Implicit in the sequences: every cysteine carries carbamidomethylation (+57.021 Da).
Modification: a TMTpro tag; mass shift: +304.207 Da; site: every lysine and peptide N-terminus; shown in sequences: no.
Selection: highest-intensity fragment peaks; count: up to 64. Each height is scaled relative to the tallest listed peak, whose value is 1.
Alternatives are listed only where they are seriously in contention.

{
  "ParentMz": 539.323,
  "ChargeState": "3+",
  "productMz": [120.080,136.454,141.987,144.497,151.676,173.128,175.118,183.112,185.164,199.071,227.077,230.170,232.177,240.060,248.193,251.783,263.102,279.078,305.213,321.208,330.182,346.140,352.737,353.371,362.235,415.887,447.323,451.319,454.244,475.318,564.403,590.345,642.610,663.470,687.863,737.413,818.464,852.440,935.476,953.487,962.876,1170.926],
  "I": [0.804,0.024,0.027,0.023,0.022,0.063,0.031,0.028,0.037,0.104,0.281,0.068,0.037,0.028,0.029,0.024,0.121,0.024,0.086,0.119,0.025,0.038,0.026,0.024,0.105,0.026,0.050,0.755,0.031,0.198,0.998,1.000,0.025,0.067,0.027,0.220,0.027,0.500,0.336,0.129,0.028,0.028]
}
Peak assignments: y1 +K at 451.319; y2 +L at 564.403; y3 +V at 663.470; b1 +G at 362.235; b2 +L at 475.318; b3 +D at 590.345; b4 +F at 737.413; b5 +D at 852.440; b6 +T at 953.487; b6-H2O at 935.476; a2 at 447.323; int. DF at 263.102; imm. F at 120.080; whole tag at 305.213
First choice: GLDFDTVLK, probability 99%
Modifications: only the fixed ones | Formula: C62[13C]14H124N12[15N]4O21 | Matched intensity: 81% | Bond coverage: 8 of 8

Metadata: Enzyme used for proteolysis: trypsin. Instrument for these spectra: Orbitrap Exploris 480. Note that fragments of known charge are reported as if singly charged.